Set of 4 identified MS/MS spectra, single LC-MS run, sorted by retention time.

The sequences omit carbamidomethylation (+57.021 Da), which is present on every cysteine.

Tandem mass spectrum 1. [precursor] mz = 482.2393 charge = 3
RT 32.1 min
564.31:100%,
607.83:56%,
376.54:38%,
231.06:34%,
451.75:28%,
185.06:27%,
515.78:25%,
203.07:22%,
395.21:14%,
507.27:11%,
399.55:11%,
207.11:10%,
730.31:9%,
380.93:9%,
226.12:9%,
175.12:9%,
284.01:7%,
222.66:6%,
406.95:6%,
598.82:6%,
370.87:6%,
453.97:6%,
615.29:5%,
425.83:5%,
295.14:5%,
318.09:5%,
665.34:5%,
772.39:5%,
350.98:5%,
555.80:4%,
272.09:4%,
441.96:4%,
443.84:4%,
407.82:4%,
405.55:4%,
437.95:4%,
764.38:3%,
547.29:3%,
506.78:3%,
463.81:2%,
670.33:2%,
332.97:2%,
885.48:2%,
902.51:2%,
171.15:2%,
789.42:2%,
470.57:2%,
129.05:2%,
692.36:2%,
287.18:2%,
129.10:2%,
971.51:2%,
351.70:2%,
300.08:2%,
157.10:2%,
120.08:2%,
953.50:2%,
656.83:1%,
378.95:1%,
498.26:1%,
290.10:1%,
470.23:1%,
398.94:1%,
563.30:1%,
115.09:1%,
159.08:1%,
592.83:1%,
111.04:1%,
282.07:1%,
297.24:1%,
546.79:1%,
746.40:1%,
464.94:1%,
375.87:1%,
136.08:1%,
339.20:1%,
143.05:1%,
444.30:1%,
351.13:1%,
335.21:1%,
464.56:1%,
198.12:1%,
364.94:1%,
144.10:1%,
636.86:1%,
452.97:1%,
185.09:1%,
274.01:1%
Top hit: DDSPQLSEELRR 0.99
Error: +0.5 ppm
Matched peaks: [(564.31, "y9++"), (607.83, "y10++"), (376.54, "y9+++"), (231.06, "b2"), (451.75, "y7++"), (515.78, "y8++"), (203.07, "a2"), (395.21, "y6++"), (507.27, "y8-NH3++"), (226.12, "internal-PQ"), (175.12, "y1"), (222.66, "y3++"), (598.82, "y10-H2O++"), (318.09, "b3"), (665.34, "y11++"), (772.39, "y6-NH3"), (555.80, "y9-NH3++"), (405.55, "y10+++"), (506.78, "y8-H2O++"), (885.48, "y7-NH3"), (902.51, "y7"), (789.42, "y6"), (287.18, "y4++"), (351.70, "y5++"), (300.08, "b3-H2O"), (157.10, "internal-SP-CO"), (656.83, "y11-NH3++"), (290.10, "a3"), (339.20, "internal-PQL"), (444.30, "y3"), (198.12, "internal-PQ-CO"), (185.09, "internal-SP")]

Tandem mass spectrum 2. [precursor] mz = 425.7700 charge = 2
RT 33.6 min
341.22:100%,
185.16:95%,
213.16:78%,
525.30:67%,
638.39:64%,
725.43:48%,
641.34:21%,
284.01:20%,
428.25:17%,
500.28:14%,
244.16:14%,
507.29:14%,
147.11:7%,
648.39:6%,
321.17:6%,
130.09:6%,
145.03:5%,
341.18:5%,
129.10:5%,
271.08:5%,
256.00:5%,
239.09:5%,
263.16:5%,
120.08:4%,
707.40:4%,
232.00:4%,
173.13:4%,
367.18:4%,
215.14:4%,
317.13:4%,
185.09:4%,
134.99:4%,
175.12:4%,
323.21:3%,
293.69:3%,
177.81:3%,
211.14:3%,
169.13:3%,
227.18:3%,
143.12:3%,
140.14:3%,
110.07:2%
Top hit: VIIPSPPK 0.90
Error: -8.2 ppm
Matched peaks: [(341.22, "y3"), (185.16, "a2"), (213.16, "b2"), (525.30, "y5"), (638.39, "y6"), (428.25, "y4"), (244.16, "y2"), (507.29, "y5-H2O"), (147.11, "y1"), (130.09, "y1-NH3"), (129.10, "y1-H2O"), (263.16, "y5++"), (185.09, "internal-PS"), (323.21, "y3-H2O"), (211.14, "internal-IP"), (227.18, "internal-II")]

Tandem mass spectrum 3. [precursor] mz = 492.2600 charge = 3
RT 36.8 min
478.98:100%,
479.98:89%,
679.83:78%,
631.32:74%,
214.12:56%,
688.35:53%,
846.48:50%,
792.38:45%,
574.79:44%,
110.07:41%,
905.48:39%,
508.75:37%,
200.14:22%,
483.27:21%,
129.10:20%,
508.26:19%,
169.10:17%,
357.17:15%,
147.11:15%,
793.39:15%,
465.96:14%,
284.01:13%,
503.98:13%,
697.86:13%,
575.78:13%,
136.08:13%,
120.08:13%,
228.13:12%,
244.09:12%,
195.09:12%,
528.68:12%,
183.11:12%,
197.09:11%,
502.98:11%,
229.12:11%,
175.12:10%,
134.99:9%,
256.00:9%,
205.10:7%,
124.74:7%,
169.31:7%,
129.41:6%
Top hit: VNLDQLEQMKEK 0.90
Error: +5.7 ppm
Matched peaks: [(679.83, "y11-NH3++"), (631.32, "y10++"), (214.12, "b2"), (688.35, "y11++"), (792.38, "y6"), (574.79, "y9++"), (905.48, "y7"), (508.75, "y8-NH3++"), (200.14, "internal-NL-CO"), (129.10, "y1-H2O"), (508.26, "y8-H2O++"), (357.17, "internal-LDQ"), (147.11, "y1"), (228.13, "internal-NL"), (244.09, "internal-DQ"), (197.09, "b2-NH3"), (229.12, "internal-LD")]

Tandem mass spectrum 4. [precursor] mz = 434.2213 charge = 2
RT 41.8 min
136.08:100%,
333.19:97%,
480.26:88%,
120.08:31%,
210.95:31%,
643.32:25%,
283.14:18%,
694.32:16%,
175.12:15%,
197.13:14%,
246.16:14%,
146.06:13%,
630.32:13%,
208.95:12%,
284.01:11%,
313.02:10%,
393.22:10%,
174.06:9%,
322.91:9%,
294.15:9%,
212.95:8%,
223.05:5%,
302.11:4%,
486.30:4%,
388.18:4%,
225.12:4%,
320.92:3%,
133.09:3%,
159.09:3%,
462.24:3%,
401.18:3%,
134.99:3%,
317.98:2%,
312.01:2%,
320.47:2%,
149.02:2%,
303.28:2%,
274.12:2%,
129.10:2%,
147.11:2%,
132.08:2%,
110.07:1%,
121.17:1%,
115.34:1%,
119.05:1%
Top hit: [-17.0265]-QLYFSAR 0.98
Error: -0.7 ppm
Matched peaks: [(136.08, "immonium Y"), (333.19, "y3"), (480.26, "y4"), (120.08, "immonium F"), (643.32, "y5"), (175.12, "y1"), (197.13, "a2"), (246.16, "y2"), (388.18, "b3"), (225.12, "b2"), (462.24, "y4-H2O")]

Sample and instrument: Biological source: Homo sapiens. enzyme=trypsin. Acquired with HCD fragmentation.